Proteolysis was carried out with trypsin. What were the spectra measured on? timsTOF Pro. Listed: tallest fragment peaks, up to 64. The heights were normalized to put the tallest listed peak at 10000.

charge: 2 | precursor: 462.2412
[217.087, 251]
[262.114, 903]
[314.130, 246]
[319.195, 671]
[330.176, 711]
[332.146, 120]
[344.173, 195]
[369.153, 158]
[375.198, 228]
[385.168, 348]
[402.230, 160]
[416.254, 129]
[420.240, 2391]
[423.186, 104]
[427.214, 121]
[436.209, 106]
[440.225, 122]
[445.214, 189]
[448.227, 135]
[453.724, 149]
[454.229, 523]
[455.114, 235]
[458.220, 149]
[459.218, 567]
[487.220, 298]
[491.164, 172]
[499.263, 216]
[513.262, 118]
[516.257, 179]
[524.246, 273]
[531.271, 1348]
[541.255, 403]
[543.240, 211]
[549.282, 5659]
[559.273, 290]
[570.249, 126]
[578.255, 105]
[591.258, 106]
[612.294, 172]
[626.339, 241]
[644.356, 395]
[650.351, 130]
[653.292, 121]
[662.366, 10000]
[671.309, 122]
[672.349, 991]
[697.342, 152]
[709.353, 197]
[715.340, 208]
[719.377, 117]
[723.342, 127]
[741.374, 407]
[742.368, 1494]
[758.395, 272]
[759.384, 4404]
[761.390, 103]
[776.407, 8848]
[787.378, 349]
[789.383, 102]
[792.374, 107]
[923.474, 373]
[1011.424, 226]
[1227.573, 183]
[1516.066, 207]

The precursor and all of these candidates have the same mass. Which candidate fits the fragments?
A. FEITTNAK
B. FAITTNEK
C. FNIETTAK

C - FNIETTAK. Matches (b and y ions) = 1 for A, 1 for B and 7 for C.

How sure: 0.99
Labelled peaks:
  262.11 b2
  319.20 y3
  375.20 b3
  402.23 y4-H2O
  420.24 y4
  453.72 prec-NH3(2+)
  458.22 internal NIET
  487.22 b4-NH3
  531.27 y5-H2O
  549.28 y5
  644.36 y6-H2O
  662.37 y6
  758.40 y7-H2O
  759.38 y7-NH3
  776.41 y7
  923.47 prec